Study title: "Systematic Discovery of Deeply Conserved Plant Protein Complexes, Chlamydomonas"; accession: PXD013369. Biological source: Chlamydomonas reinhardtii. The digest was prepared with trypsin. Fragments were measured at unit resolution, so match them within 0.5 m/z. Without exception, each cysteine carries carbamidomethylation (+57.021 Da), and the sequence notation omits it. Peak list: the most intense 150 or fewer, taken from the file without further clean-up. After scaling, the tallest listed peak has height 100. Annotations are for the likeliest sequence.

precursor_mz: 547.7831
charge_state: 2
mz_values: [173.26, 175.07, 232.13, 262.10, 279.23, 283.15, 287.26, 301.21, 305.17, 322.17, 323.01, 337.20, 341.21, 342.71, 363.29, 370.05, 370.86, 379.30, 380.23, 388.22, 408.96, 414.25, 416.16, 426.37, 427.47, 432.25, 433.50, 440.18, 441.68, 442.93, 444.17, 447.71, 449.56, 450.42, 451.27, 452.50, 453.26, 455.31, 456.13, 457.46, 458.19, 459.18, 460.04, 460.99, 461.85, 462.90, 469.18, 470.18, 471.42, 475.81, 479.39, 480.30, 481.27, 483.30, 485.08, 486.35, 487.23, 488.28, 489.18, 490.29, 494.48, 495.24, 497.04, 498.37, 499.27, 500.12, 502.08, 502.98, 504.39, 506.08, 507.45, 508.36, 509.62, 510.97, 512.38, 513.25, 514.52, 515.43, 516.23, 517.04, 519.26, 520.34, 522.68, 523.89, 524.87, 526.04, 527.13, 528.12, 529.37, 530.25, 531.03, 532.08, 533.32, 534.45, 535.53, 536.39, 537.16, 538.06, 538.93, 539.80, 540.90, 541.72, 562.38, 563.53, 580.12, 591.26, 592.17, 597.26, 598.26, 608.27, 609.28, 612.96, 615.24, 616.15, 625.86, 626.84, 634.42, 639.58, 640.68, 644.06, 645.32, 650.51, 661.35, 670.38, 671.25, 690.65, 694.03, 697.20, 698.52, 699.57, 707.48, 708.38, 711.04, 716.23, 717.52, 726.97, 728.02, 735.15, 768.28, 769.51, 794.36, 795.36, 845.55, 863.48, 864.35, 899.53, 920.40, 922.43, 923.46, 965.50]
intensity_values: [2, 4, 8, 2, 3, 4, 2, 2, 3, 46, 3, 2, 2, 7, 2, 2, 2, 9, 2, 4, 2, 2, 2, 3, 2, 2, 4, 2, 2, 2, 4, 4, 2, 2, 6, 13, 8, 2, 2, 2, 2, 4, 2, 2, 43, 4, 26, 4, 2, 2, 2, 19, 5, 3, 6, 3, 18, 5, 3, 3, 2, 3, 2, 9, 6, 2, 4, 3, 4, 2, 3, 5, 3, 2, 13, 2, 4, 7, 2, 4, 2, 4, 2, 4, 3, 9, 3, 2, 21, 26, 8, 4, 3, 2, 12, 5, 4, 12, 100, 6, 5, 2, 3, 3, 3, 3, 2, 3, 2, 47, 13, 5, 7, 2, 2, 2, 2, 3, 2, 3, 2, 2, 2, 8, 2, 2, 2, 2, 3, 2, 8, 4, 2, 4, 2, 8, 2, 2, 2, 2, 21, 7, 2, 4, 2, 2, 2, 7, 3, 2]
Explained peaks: 175.07 y1, 232.13 y2, 283.15 b3-H2O, 301.21 b3, 379.30 y3, 380.23 y3 isotope, 388.22 b4, 461.85 y8++, 469.18 b5-H2O, 480.30 y4, 481.27 y4 isotope, 487.23 b5, 488.28 b5 isotope, 512.38 y9++, 538.93 parent-H2O++, 591.26 y5-NH3, 597.26 b6-H2O, 608.27 y5, 609.28 y5 isotope, 615.24 b6, 616.15 b6 isotope, 707.48 y6, 708.38 y6 isotope, 794.36 y7, 795.36 y7 isotope, 863.48 b8, 864.35 b8 isotope, 922.43 y8, 923.46 y8 isotope
Ranked matches:
1. ATQSVQTFGR | 0.99
Modifications: none
Formula: C46H75N15O16
Error: +0.0 ppm
Bond coverage: 9 of 9
From protein: Small ribosomal subunit protein uS9c (CHLRE_13g573351v5, A8HSU7)
Protein positions: 2-11
Taxon: Chlamydomonas reinhardtii
Measured neutral mass: 1093.552 Da
Residues the ladder does not order: none